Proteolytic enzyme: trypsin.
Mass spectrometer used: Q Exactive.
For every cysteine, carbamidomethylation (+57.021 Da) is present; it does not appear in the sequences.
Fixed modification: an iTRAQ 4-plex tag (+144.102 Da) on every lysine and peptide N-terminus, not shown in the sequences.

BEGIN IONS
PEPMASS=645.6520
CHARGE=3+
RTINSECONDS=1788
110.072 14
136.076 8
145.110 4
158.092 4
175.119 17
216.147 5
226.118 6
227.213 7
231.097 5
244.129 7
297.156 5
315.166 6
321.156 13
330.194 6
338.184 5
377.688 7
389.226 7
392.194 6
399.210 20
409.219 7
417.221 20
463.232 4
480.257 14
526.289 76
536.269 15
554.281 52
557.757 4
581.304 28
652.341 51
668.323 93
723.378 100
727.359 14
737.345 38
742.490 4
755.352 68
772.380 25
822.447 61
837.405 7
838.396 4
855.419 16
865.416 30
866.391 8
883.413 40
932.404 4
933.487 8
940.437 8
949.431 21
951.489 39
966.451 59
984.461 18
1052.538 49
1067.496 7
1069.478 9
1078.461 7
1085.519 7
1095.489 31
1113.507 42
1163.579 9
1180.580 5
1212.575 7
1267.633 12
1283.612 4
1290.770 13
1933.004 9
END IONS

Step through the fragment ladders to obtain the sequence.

The neutral mass of the precursor (m/z 645.6520, 3+) is 1933.934 Da.

Start at 19.018 (water plus a proton) and follow the y series from the C-terminus:
y1 175.119: +156.101 = R
y2 338.184: +163.065 = Y
y3 409.219: +71.035 = A
y4 480.257: +71.038 = A
y5 581.304: +101.047 = T
y6 652.341: +71.037 = A
y7 723.378: +71.037 = A
y8 822.447: +99.069 = V
y9 951.489: +129.042 = E
y10 1052.538: +101.049 = T
y12 1267.633: +215.095 = a gap that may be N + T, or Q + S (this step gives no order)
Last y ion to MH+: 667.31 = residues left unassigned

From a start of one proton (1.007), the b ions read from the N-terminal end:
b1 216.147: +215.140 = A with the terminal +144.10
b3 417.221: +201.074 = a gap that may be N + S (this step gives no order)
b4 554.281: +137.060 = H
b5 668.323: +114.042 = N
b6 755.352: +87.029 = S
b7 883.413: +128.061 = Q
b8 984.461: +101.048 = T
b9 1113.507: +129.046 = E
b10 1212.575: +99.068 = V
b11 1283.612: +71.037 = A

Partial sequence: A[gap 201.074]HNSQTEVAATAAYR.

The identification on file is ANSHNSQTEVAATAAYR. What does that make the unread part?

201.074 Da is NS, whose residues add up to 201.075.
Its calculated mass is 1933.936 Da, and the precursor gives 1933.934.

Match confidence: confident, 99%
What each peak is: 175.119 = y1+ | 338.184 = y2+ | 409.219 = y3+ | 480.257 = y4+ | 581.304 = y5+ | 652.341 = y6+ | 723.378 = y7+ | 822.447 = y8+ | 951.489 = y9+ | 1052.538 = y10+ | 1267.633 = y12+ | 216.147 = b1+ | 417.221 = b3+ | 554.281 = b4+ | 668.323 = b5+ | 755.352 = b6+ | 883.413 = b7+ | 984.461 = b8+ | 1113.507 = b9+ | 1212.575 = b10+ | 1283.612 = b11+ | 158.092 = y1-NH3+ | 321.156 = y2-NH3+ | 392.194 = y3-NH3+ | 463.232 = y4-NH3+ | 933.487 = y9-H2O+ | 1163.579 = y11-NH3+ | 399.210 = b3-H2O+ | 536.269 = b4-H2O+ | 737.345 = b6-H2O+ | 866.391 = b7-NH3+ | 966.451 = b8-H2O+ | 1095.489 = b9-H2O+ | 389.226 = a3+ | 526.289 = a4+ | 727.359 = a6+ | 855.419 = a7+ | 226.118 = int. AAT-H2O | 231.097 = int. TE | 244.129 = int. AAT | 315.166 = int. AATA | 110.072 = immonium H | 136.076 = immonium Y | 145.110 = cleaved tag